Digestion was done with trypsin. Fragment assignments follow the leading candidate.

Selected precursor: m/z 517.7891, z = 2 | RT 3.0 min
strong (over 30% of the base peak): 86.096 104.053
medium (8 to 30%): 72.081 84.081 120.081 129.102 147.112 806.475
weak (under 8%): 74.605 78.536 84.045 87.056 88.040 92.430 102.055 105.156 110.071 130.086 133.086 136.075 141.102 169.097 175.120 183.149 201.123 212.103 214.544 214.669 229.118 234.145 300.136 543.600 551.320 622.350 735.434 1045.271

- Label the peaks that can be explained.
  L/I immonium 86.10, M immonium 104.05, F immonium 120.08, y1-H2O 129.10, K-NH3 immonium 84.08, y8 806.48, y1 147.11, int(PA) 169.10, y2 234.15, y6 622.35, y7 735.43, b3 300.14, y5 551.32, y1-NH3 130.09, int(PA-CO) 141.10

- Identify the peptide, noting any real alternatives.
  1. MPAIAGLFSK (0.99)